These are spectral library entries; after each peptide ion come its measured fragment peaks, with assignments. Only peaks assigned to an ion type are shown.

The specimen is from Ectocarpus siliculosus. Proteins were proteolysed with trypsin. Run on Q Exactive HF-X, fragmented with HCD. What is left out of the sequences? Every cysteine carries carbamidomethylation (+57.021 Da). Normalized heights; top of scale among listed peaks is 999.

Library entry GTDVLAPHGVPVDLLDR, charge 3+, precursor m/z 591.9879
131.082;300 [a2]
141.066;383 [b2-H2O]
159.077;320 [b2]
175.119;419 [y1]
187.108;285 [DV-CO internal]
195.088;104 [HG internal]
215.102;214 [DV internal]
235.120;297 [PH internal]
256.093;534 [b3-H2O]
274.102;328 [b3]
292.139;103 [PHG internal]
328.186;226 [DVL internal]
345.176;165 [a4]
373.169;106 [b4]
391.208;191 [PHGV internal]
414.235;127 [y7++]
516.317;261 [y4]
560.809;484 [y10++]
600.331;245 [y11-H2O++]
609.335;859 [y11++]
631.341;216 [y5]
644.853;188 [y12++]
701.394;191 [y13++]
750.929;132 [y14++]
808.443;198 [y15++]
827.461;999 [y7]
926.534;97 [y8]
983.551;496 [y9]
1120.611;128 [y10]
1217.664;244 [y11]
Estimated probability: 99%

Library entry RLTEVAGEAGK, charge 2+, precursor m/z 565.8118
84.045;79 [imm E-H2O]
84.081;354 [imm K-NH3]
86.097;119 [imm L/I]
101.108;71 [imm K]
102.056;183 [imm E]
129.103;875 [y1-H2O]
130.087;299 [y1-NH3]
147.113;688 [y1]
159.077;98 [GE-CO internal]
186.124;283 [y2-H2O]
187.072;119 [GE internal]
187.108;63 [y2-NH3]
204.135;999 [y2]
257.163;53 [y3-H2O]
258.110;52 [AGE internal]
275.172;681 [y3]
335.699;61 [b6++]
461.237;156 [y5]
500.288;131 [b4]
532.271;95 [y6]
557.303;349 [precursor-NH3++]
599.353;112 [b5]
670.395;179 [b6]
727.408;183 [b7]
828.458;155 [a8]
856.453;794 [b8]
899.498;135 [a9]
927.490;271 [b9]
956.509;80 [y10-H2O]
984.514;315 [b10]
Estimated probability: 99%

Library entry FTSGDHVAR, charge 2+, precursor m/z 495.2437
72.081;37 [imm V]
74.061;44 [imm T]
110.072;77 [imm H]
120.081;999 [imm F]
143.118;25 [VA-CO internal]
161.093;38 [TS-CO internal]
171.077;27 [TS-H2O internal]
171.113;48 [VA internal]
175.119;161 [y1]
189.087;38 [TS internal]
221.129;623 [a2]
231.113;153 [b2-H2O]
241.646;80 [y4++]
246.156;113 [y2]
249.124;183 [b2]
299.159;25 [y5++]
318.146;46 [b3-H2O]
327.670;101 [y6++]
345.224;94 [y3]
362.181;138 [y7-H2O++]
371.186;388 [y7++]
397.146;24 [SGDH internal]
412.703;70 [y8-H2O++]
421.710;343 [y8++]
482.284;342 [y4]
486.244;136 [precursor-H2O++]
597.315;58 [y5]
654.333;208 [y6]
723.358;46 [y7-H2O]
724.344;33 [y7-NH3]
741.365;764 [y7]
842.414;226 [y8]
Estimated probability: 99%